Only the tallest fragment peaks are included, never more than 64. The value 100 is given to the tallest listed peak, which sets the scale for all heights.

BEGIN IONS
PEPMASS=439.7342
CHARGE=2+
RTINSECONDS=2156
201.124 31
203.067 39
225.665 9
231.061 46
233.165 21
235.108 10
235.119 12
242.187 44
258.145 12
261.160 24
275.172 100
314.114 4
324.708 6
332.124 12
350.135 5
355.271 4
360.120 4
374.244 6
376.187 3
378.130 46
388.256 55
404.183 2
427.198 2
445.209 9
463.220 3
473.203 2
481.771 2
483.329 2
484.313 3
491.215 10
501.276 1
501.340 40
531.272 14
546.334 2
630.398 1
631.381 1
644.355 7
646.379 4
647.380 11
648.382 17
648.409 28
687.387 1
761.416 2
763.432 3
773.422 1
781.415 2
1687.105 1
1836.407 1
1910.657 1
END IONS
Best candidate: DDFLIKQ 99%
PTMs: none
Chemical formula: C40H63N9O13
Monoisotopic mass: 877.4545 Da
Precursor mass error: -0.8 ppm
Share of listed intensity explained: 76%
Backbone bonds with an ion: 5 of 6
Measured neutral mass: 877.454 Da
Cleavage: one end was not made by the enzyme
Explained peaks: 275.172 y2 +KQ | 388.256 y3 +I | 501.340 y4 +L | 648.409 y5 +F | 324.708 y5^2 | 763.432 y6 +D | 231.061 b2 +DD | 378.130 b3 +F | 491.215 b4 +L | 258.145 y2-17 | 483.329 y4-18 | 484.313 y4-17 | 631.381 y5-17 | 360.120 b3-18 | 473.203 b4-18 | 203.067 a2 | 350.135 a3 | 463.220 a4 | 233.165 internal-FL-28 | 242.187 internal-IK | 261.160 internal-FL | 355.271 internal-LIK | 374.244 internal-FLI | 376.187 internal-DFL

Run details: Digestion: trypsin. Data were collected with HCD fragmentation on Orbitrap Exploris 480.